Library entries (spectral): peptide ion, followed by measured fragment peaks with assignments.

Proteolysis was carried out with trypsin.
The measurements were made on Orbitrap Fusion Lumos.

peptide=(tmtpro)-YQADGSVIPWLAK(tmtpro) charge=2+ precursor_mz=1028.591
219.966   4
226.810   11
226.825   100
230.170   4
251.781   4
263.479   5
353.705   5
383.959   4
397.223   5 internal IPW
451.322   20 y1
468.279   11 b1
476.976   5
522.357   18 y2
596.337   7 b2
609.403   4
635.441   14 y3
745.246   7
782.398   12 b4
856.563   5
918.573   54 y5
926.455   15 b6
975.111   4
1007.508   5 b7-H2O
1024.522   5
1025.517   21 b7
1031.657   5 y6
1110.617   5 a8
1138.601   35 b8
1403.354   5
1897.036   6
1901.043   10
How sure: 99%

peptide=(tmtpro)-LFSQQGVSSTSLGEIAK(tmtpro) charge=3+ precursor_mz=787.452
226.814   15
226.830   17
230.170   10
240.098   5
305.214   8 intact tag
327.129   8
381.727   10
388.286   5
399.244   7
418.299   25 b1
451.320   71 y1
454.761   15
474.759   10
483.272   79
518.808   7
522.356   100 y2
532.806   19
562.352   14
565.367   29 b2
567.315   8
576.324   12
635.442   32 y3
652.399   17 b3
679.400   5
735.941   7
759.467   8
764.484   16 y4
780.457   28 b4
821.504   50 y5
830.504   6
879.512   6
908.516   24 b5
934.585   7 y6
965.536   33 b6
1036.596   9
1064.606   24 b7
1151.644   11 b8
1415.763   10
1416.774   41
1418.777   20
How sure: 99%

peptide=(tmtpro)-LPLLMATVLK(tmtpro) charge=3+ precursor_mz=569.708
163.951   2
173.128   4
203.084   3 internal MA
226.818   32
226.833   4
230.169   3
232.177   2
243.426   2
254.150   2
258.178   9
286.121   18 internal MAT-H2O
304.133   3 internal MAT
305.215   6 intact tag
314.722   4
324.227   2 internal PLL
371.263   14
388.288   3
390.305   6 a1
399.205   3
418.298   53 b1
436.784   8
451.320   58 y1
472.301   3
513.821   4
522.825   3
549.356   4
563.402   4
564.404   82 y2
600.437   7 a3
628.435   88 b3
663.473   13 y3
713.525   4 a4
740.521   2
741.519   100 b4
764.520   9 y4
835.557   4 y5
872.557   9 b5
943.595   2 b6
1026.635   9 b7-H2O
1155.685   2
How sure: 99%

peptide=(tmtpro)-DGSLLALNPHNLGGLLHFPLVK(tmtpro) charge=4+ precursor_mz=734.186
110.071   46 Imm-H
183.148   6 internal PL-CO
211.143   7 internal PL
226.816   12
285.133   6 internal HF
380.738   5
380.766   12 y4++
395.735   11
431.253   9
436.778   6
451.319   42 y1
454.298   6 y5++
470.259   6
550.387   36 y2
564.293   8 b3
653.358   6 b10-NH3++
660.400   7
661.872   8 b10++
663.471   19 y3
676.380   6 b17+++
676.715   9 b17+++ 13C
677.378   33 b4
689.371   7
718.893   18 b11++
759.454   8
760.525   100 y4
775.435   15 b12++
790.461   22 b5
824.505   11
832.455   31 b14++
861.498   30 b6
875.002   15
888.998   47 b15++
907.590   13 y5
923.548   9 y14++
932.046   5
937.027   8 b16-NH3++
945.539   35 b16++
974.581   15 b7
1088.623   24 b8
How sure: 99%

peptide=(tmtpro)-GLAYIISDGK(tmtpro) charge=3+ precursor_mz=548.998
136.076   15 Imm-Y
203.066   2 internal SD
226.817   15
226.833   4
230.170   5
249.160   2
305.215   8 intact tag
362.237   3 b1
388.289   4
390.303   7
400.231   3
418.298   29
447.326   3 a2
451.320   15 y1
462.308   2
475.320   12 b2
485.280   2
491.232   3
508.341   35 y2
518.364   3 a3
521.345   7
537.288   3
545.355   3
546.357   56 b3
605.358   2 y3-H2O
623.367   20 y3
666.330   2
668.343   2
681.424   12 a4
692.387   5 y4-H2O
708.420   4
709.420   100 b4
710.402   42 y4
745.372   2
764.391   3
794.513   4 a5
805.477   2 y5-H2O
821.503   2
822.505   32 b5
823.493   12
How sure: 99%